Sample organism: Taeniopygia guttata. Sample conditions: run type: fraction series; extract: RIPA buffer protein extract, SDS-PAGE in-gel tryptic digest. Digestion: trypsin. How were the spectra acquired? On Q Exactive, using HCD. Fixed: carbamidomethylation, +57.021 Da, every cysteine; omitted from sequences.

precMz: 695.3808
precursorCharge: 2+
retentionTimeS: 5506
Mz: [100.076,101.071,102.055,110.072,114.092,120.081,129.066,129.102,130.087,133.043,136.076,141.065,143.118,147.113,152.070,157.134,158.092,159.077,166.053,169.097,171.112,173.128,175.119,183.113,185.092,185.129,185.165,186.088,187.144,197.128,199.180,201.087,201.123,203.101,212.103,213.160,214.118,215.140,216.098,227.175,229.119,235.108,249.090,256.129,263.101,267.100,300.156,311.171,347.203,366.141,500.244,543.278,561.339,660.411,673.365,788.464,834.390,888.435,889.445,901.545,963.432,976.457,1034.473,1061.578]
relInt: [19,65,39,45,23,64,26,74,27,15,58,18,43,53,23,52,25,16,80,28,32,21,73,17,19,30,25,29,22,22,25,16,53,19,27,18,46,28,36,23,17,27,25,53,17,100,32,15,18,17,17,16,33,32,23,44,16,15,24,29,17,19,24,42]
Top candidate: LSQCLQVTLATR
Chance of being right: 99%
Other possibilities: none
Chemical formula: C58H104N18O19S | Calculated mass: 1388.7446 Da | Mass error: +1.8 ppm | Share of listed intensity explained: 24% | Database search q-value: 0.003 | Measured neutral mass: 1388.747 Da | Specificity: one end was not made by the enzyme | Stretches of unproven order: L1-S2, T8-L9, A10-T11
Annotation: 101.071 = imm(Q) | 133.043 = imm(C(cam)) | 158.092 = y1-NH3 | 173.128 = a2 | 175.119 = y1 | 183.113 = b2-H2O | 201.123 = b2 | 311.171 = b3-H2O | 347.203 = y3 | 561.339 = y5 | 660.411 = y6 | 788.464 = y7 | 901.545 = y8 | 1061.578 = y9